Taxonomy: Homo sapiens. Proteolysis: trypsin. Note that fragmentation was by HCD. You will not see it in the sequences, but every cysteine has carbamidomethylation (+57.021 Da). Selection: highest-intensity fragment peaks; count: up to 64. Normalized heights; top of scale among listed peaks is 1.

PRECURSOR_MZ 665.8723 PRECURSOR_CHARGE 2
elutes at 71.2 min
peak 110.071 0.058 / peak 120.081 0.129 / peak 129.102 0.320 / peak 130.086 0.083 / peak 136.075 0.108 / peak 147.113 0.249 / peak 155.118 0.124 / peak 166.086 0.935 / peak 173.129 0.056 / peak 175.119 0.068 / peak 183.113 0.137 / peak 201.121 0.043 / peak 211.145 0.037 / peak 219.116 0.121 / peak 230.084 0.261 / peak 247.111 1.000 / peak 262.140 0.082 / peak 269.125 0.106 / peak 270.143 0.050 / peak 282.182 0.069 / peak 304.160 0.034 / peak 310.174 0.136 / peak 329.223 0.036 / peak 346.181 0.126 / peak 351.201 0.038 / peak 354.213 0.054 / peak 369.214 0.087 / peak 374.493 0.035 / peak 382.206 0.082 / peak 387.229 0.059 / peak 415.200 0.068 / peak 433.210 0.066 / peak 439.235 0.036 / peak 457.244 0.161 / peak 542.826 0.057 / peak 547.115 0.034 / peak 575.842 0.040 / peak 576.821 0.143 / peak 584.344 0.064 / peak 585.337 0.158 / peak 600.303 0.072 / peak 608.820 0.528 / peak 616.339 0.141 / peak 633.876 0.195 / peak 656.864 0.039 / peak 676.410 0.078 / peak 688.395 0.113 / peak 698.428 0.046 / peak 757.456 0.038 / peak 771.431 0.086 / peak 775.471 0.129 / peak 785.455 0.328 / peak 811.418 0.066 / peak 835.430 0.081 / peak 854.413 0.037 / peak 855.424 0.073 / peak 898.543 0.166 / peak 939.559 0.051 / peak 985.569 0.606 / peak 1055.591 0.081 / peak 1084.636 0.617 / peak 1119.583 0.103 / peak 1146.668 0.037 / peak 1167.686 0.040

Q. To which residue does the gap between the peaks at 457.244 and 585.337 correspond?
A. The spacing comes out at 128.093. That corresponds to lysine (K), residue mass 128.095.

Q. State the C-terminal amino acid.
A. The residue is lysine (K).

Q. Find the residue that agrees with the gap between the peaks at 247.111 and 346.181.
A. It works out to 99.070, which fits valine (V) (residue mass 99.068).

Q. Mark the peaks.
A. 120.081 [immonium F]; 129.102 [y1-H2O+]; 130.086 [y1-NH3+]; 136.075 [immonium Y]; 147.113 [y1+]; 183.113 [b2-CH4SO+]; 219.116 [a2+]; 247.111 [b2+]; 282.182 [b3-CH4SO+]; 310.174 [y2+]; 346.181 [b3+]; 369.214 [b4-CH4SO+]; 415.200 [b4-H2O+]; 433.210 [b4+]; 439.235 [y3-H2O+]; 457.244 [y3+]; 542.826 [y9++]; 584.344 [y10-CH4SO++]; 585.337 [y4+]; 616.339 [y10++]; 633.876 [p-CH4SO++]; 656.864 [p-H2O++]; 698.428 [y5+]; 785.455 [y6+]; 898.543 [y7+]; 985.569 [y8+]; 1084.636 [y9+]

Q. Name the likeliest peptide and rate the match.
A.
1. VM[+15.9949]VSISLKFYK (99%)

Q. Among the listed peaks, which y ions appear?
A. y1, y2, y3, y4, y5, y6, y7, y8, y9 and y10.

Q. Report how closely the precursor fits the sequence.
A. The calculated value is m/z 665.8756, and the resulting error is -5.0 ppm.

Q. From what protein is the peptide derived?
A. Actin-related protein 2/3 complex subunit 2 (ARPC2, O15144), residues 55 to 65.